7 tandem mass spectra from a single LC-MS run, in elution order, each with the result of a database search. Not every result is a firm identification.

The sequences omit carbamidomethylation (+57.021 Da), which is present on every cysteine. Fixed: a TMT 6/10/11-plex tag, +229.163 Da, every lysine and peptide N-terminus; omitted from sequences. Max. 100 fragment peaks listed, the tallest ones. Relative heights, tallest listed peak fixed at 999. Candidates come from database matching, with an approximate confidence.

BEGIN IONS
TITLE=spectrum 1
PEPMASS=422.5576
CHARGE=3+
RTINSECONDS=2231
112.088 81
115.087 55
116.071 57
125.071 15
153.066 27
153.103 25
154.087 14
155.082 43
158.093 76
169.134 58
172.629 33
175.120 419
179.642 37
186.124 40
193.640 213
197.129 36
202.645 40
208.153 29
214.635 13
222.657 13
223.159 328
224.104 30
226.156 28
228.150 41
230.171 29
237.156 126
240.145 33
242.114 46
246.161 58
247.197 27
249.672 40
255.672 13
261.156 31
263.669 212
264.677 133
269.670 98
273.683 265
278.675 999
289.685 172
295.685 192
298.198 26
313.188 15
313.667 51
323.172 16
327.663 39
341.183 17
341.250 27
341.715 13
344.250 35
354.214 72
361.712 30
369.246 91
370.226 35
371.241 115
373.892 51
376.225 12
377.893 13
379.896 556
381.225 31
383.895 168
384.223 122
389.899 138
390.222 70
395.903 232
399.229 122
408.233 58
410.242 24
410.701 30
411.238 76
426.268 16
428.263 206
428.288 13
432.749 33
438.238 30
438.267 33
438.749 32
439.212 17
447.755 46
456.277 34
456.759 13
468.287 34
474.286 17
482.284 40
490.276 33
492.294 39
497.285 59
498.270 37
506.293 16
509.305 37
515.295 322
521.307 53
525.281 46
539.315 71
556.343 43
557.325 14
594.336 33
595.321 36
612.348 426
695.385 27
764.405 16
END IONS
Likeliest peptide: RST(+79.97)PSGPVR
Confidence: 0.95
PTMs: phosphorylation on T3
Formula: C47[13C]4H90N16[15N]O18P
Mass error: +1.4 ppm
Explained intensity: 50%
Bond coverage: 7 of 8
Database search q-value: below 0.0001
Fragment assignments: {"112.088": "Imm-R-NH3", "155.082": "internal-GP", "158.093": "y1-NH3", "169.134": "internal-PV-CO", "175.120": "y1", "186.124": "y3(2+)", "193.640": "b1(2+)", "197.129": "internal-PV", "214.635": "y4(2+)", "224.104": "internal-PSG-H2O", "228.150": "b2-H2O(2+)", "230.171": "cleaved tag", "237.156": "b2(2+)", "242.114": "internal-PSG", "278.675": "b3-H3PO4(2+)", "327.663": "b3(2+)", "341.183": "internal-SGPV", "354.214": "y3-NH3", "371.241": "y3", "389.899": "precursor-H3PO4(3+)", "399.229": "b6-H3PO4(2+)", "410.701": "b5-H2O(2+)", "411.238": "y4-NH3", "428.263": "y4", "438.238": "internal-PSGPV", "439.212": "b6-H2O(2+)", "447.755": "b7-H3PO4(2+)", "456.277": "b2-NH3", "497.285": "y5-H2O", "498.270": "y5-NH3", "515.295": "y5", "556.343": "b3-H3PO4", "594.336": "y6-H2O", "595.321": "y6-NH3", "612.348": "y6", "695.385": "y7-H3PO4"}

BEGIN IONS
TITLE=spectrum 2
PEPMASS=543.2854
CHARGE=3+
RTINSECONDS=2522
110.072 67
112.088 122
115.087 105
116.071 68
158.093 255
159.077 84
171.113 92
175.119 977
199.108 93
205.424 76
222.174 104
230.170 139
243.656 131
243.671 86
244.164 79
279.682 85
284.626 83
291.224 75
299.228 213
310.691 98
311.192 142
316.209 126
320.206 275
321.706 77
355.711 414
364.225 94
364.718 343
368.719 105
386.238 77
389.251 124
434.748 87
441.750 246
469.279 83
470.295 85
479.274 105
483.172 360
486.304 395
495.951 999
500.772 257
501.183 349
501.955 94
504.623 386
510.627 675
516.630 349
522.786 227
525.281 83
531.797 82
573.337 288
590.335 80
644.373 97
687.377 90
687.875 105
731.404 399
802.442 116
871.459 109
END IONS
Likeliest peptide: RTATS(+79.97)ASASPTLR
Confidence: 0.75
Lower-ranked matches: RTAT(+79.97)SASASPTLR - 0.20
Localization is not certain.
Species: Mus musculus
Fragment assignments (best match): {"112.088": "Imm-R-NH3", "158.093": "y1-NH3", "159.077": "internal-AS", "171.113": "internal-PT-CO", "175.119": "y1", "199.108": "internal-PT", "230.170": "cleaved tag", "243.656": "y4(2+)", "244.164": "b2(2+)", "279.682": "b3(2+)", "364.718": "b5-H3PO4(2+)", "389.251": "y3", "469.279": "y4-NH3", "470.295": "b2-NH3", "479.274": "b8-H3PO4(2+)", "486.304": "y4", "510.627": "precursor-H3PO4(3+)", "522.786": "b9-H3PO4(2+)", "573.337": "y5", "644.373": "y6", "731.404": "y7", "802.442": "y8", "871.459": "y9-H3PO4"}

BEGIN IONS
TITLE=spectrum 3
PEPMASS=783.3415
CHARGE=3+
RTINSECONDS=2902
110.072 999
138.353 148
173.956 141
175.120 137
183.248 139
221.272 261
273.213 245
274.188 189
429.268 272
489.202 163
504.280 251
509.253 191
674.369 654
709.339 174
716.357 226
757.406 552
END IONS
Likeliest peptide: AQSSAM(+15.99)HSVSSM(+15.99)S(+79.97)PDTEVR
Confidence: 0.50
Lower-ranked matches: AQSSAM(+15.99)HSVS(+79.97)SM(+15.99)SPDTEVR - 0.15; AQSSAM(+15.99)HS(+79.97)VSSM(+15.99)SPDTEVR - 0.10; AQSSAM(+15.99)HSVSS(+79.97)M(+15.99)SPDTEVR - 0.10
Localization is not certain.
Species: Mus musculus
Fragment assignments (best match): {"110.072": "Imm-H", "175.120": "y1", "273.213": "a1", "274.188": "y2", "429.268": "b2", "504.280": "y4", "674.369": "b5", "716.357": "y6", "757.406": "b6-CH4SO"}

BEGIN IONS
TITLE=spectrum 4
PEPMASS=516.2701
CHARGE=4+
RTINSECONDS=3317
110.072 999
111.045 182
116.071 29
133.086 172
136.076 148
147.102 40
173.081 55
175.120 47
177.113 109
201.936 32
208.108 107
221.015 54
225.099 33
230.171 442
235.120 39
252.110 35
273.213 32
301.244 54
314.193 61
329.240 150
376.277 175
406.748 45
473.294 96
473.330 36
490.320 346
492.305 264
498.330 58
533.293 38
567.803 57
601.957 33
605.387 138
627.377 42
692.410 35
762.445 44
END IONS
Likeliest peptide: VYISS(+79.97)PHSSPAHNK
Confidence: 0.45
Lower-ranked matches: VYISSPHSS(+79.97)PAHNK - 0.35; VYISSPHS(+79.97)SPAHNK - 0.15
Localization is not certain.
Species: Mus musculus
Fragment assignments (best match): {"110.072": "Imm-H", "136.076": "Imm-Y", "225.099": "internal-HS", "230.171": "cleaved tag", "235.120": "internal-PH", "252.110": "internal-HN", "301.244": "a1", "314.193": "y3(2+)", "329.240": "b1", "376.277": "y1", "473.294": "y2-NH3", "490.320": "y2", "492.305": "b2", "605.387": "b3", "627.377": "y3"}

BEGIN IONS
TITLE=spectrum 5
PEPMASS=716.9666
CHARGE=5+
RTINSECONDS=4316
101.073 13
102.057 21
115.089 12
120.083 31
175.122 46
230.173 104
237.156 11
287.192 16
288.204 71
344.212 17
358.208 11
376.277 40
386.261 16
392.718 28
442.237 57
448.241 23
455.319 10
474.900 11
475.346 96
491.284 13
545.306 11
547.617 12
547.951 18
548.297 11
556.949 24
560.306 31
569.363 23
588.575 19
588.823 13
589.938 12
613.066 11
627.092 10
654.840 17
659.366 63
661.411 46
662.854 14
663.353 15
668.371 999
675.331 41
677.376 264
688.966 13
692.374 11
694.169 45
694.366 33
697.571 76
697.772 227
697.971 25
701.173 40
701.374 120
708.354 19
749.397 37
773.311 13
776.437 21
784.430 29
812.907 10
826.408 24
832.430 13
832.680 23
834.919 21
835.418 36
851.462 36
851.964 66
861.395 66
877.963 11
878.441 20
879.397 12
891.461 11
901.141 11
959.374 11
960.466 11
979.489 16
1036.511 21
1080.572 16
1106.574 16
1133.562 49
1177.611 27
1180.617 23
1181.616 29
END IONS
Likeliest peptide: SRQNS(+79.97)ATRPDNTEIPKNPGTEGFQEIR
Confidence: 0.85
Lower-ranked matches: SRQNSAT(+79.97)RPDNTEIPKNPGTEGFQEIR - 0.10; S(+79.97)RQNSATRPDNTEIPKNPGTEGFQEIR - 0.05
Localization is not certain.
PTMs: phosphorylation on S5
Formula: C142[13C]8H245N44[15N]2O53P
Mass error: +3.6 ppm
Explained intensity: 20%
Bond coverage: 13 of 26
Species: Mus musculus
Fragment assignments (best match): {"120.083": "Imm-F", "175.122": "y1", "230.173": "cleaved tag", "237.156": "b2(2+)", "288.204": "y2", "358.208": "b4(2+)", "392.718": "b5-H3PO4(2+)", "474.900": "b10(3+)", "545.306": "y4", "662.854": "b10-H3PO4(2+)", "663.353": "b10-H3PO4(2+) iso1", "692.374": "y5", "749.397": "y6", "784.430": "b5-H3PO4", "834.919": "b13-H3PO4(2+)", "835.418": "b13-H3PO4(2+) iso1", "851.462": "y13(2+)", "851.964": "y13(2+) iso1", "878.441": "y7", "891.461": "b14-H3PO4(2+)", "979.489": "y8", "1036.511": "y9", "1133.562": "y10", "1177.611": "y19-NH3(2+)"}

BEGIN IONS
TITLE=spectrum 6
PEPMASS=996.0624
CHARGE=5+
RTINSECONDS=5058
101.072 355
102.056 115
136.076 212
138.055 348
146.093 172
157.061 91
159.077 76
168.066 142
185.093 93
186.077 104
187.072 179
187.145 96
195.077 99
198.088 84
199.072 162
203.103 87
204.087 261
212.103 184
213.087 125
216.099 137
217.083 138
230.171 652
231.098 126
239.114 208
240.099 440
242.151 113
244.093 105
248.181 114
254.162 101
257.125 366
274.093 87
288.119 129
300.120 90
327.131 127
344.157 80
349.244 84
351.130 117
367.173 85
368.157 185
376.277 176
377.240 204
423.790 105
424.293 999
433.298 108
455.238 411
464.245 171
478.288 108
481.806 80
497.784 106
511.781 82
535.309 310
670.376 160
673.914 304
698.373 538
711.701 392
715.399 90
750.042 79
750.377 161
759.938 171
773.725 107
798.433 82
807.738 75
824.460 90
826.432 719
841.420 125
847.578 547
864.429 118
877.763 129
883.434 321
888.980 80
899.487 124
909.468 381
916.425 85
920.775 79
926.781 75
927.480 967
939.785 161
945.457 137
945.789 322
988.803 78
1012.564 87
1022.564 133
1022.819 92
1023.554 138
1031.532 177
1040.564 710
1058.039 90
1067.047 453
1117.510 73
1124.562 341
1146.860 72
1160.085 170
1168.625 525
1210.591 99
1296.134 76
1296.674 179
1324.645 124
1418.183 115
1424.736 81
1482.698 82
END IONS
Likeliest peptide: FTGYQTIQQQSSSETEGEGGNTADAS(+79.97)SEEEGDRVEDGKGK
Confidence: 0.55
Lower-ranked matches: FTGYQTIQQQSSSETEGEGGNTADASS(+79.97)EEEGDRVEDGKGK - 0.45
Localization is not certain.
Species: Mus musculus
Fragment assignments (best match): {"101.072": "Imm-Q", "102.056": "Imm-E", "136.076": "Imm-Y", "159.077": "internal-TG", "187.072": "internal-EG", "198.088": "internal-QS-H2O", "199.072": "internal-SE-H2O", "203.103": "internal-ET-CO", "213.087": "internal-ET-H2O", "216.099": "internal-QS", "217.083": "internal-SE", "230.171": "cleaved tag", "231.098": "internal-ET", "242.151": "internal-IQ", "244.093": "internal-GEG", "257.125": "internal-QQ", "288.119": "internal-TEG", "344.157": "internal-QQS", "349.244": "a1", "376.277": "y1", "377.240": "b1", "424.293": "y4(2+)", "433.298": "y2", "478.288": "b2", "481.806": "y5(2+)", "535.309": "b3", "670.376": "a4", "673.914": "y8(2+)", "698.373": "b4", "759.938": "y10(2+)", "798.433": "a5", "824.460": "y11(2+)", "826.432": "b5", "847.578": "y4", "888.980": "y12(2+)", "899.487": "a6", "909.468": "b6-H2O", "927.480": "b6", "1012.564": "a7", "1031.532": "y15-H3PO4(2+)", "1040.564": "b7", "1067.047": "y16-H3PO4(2+)", "1124.562": "y17-H3PO4(2+)", "1160.085": "y18-H3PO4(2+)", "1168.625": "b8", "1296.134": "y21-H3PO4(2+)", "1296.674": "b9", "1324.645": "y22-H3PO4(2+)", "1424.736": "b10"}

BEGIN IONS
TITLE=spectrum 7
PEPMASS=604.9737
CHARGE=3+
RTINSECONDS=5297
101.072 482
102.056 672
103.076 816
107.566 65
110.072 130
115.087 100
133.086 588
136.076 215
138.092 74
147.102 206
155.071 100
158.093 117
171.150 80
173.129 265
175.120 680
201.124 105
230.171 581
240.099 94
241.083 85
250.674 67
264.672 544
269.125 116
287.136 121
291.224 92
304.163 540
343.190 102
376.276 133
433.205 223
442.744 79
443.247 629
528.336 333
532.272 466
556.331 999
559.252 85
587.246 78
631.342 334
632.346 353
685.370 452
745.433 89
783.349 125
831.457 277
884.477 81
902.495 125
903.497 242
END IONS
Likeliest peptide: SGS(+79.97)IEQASLVVEER
Confidence: 0.85
Lower-ranked matches: S(+79.97)GSIEQASLVVEER - 0.15
Localization is not certain.
PTMs: phosphorylation on S3
Formula: C70[13C]4H127N19[15N]O30P
Mass error: +6.8 ppm
Explained intensity: 61%
Bond coverage: 8 of 13
Species: Mus musculus
Fragment assignments (best match): {"101.072": "Imm-Q", "102.056": "Imm-E", "158.093": "y1-NH3", "173.129": "internal-SL-CO", "175.120": "y1", "201.124": "internal-SL", "230.171": "cleaved tag", "287.136": "y2-NH3", "304.163": "y2", "433.205": "y3", "442.744": "y8-H2O(2+)", "443.247": "b3-H3PO4", "532.272": "y4", "556.331": "b4-H3PO4", "631.342": "y5", "685.370": "b5-H3PO4", "783.349": "b5", "831.457": "y7", "884.477": "b7-H3PO4", "902.495": "y8"}

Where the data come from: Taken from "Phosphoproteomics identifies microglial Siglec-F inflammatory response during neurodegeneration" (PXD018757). Sample organism: Mus musculus. Phosphoproteomics of mouse models of neurodegeneration (CK-p25, 5XFAD, Tau P301S) in hippocampus and cortex, compared with wild-type or control mice. TMT-multiplexed peptides were enriched for phosphotyrosine, MAPK/CDK substrate motifs or global phosphopeptides. The sample: method: TMT labelled, phosphopeptide enrichment, LC-MS/MS. Digestion of the proteins employed trypsin. Dissociation method: HCD.